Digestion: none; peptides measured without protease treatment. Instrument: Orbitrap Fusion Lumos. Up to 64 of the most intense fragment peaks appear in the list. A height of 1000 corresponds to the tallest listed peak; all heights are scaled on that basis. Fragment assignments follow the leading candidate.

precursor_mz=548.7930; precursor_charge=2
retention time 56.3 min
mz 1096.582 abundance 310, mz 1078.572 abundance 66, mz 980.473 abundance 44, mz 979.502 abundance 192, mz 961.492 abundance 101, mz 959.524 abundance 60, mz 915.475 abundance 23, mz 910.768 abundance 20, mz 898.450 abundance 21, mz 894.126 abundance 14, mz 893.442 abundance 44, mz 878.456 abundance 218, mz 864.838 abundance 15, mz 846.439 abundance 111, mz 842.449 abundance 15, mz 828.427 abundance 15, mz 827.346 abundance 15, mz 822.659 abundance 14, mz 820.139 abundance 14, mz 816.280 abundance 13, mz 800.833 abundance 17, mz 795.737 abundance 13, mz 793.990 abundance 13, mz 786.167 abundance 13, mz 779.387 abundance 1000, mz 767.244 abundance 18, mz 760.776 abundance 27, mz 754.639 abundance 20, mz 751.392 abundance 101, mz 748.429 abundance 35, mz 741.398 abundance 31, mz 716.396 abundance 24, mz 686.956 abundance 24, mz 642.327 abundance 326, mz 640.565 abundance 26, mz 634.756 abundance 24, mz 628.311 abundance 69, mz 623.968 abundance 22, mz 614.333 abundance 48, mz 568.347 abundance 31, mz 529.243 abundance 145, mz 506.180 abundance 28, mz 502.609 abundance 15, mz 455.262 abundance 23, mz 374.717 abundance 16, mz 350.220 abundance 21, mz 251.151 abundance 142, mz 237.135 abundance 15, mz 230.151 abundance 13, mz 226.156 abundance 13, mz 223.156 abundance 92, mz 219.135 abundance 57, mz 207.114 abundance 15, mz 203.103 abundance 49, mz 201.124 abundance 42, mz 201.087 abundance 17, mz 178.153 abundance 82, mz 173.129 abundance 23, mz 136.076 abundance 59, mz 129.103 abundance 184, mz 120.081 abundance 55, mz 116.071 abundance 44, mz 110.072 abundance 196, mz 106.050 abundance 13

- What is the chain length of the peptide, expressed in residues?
  9 residues long.

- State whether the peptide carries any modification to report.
  No.

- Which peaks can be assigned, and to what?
  219.135: y2
455.262: y4
568.347: y5
846.439: y7
959.524: y8
251.151: b2
529.243: b4
642.327: b5
779.387: b6
878.456: b7
979.502: b8
201.124: y2-H2O
828.427: y7-H2O
961.492: b8-H2O
223.156: a2
614.333: a5
751.392: a6
1096.582: precursor
237.135: internal HV
350.220: internal IHV
110.072: imm(H)
136.076: imm(Y)

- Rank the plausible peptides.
  HLYDIHVTV
Confidence in the match: 0.99